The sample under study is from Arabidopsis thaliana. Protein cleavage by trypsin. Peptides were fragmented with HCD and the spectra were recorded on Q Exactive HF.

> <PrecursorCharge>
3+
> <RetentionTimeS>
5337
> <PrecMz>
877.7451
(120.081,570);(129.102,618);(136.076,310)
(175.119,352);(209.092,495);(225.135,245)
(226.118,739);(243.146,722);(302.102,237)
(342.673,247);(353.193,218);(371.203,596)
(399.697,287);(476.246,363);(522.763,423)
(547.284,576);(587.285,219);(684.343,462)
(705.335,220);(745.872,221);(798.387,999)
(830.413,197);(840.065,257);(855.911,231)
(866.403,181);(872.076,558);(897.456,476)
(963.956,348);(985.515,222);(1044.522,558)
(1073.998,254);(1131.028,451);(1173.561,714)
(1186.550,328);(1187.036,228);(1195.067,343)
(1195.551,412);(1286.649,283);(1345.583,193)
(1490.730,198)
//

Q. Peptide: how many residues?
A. Number of residues: 23.

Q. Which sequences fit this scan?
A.
1. NKQNGYSEGYGFIEFVNHATAER 99%

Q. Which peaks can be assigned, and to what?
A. 798.387 is y7, 226.118 is b2-NH3, 243.146 is b2, 1173.561 is y10, 371.203 is b3, 547.284 is y5, 120.081 is imm F, 1044.522 is y9, 872.076 is precursor-NH3³⁺, 897.456 is y8, 684.343 is y6, 1131.028 is y20²⁺, 522.763 is y9²⁺, 476.246 is y4, 175.119 is y1, 963.956 is y17²⁺, 1186.550 is y21-NH3²⁺, 136.076 is imm Y, 399.697 is y7²⁺, 1286.649 is y11, 1073.998 is y19²⁺, 342.673 is y6²⁺, 225.135 is b2-H2O, 855.911 is y15²⁺, 745.872 is y13²⁺, 705.335 is b6, 587.285 is y10²⁺, 353.193 is b3-H2O, 1490.730 is y13, 1345.583 is b12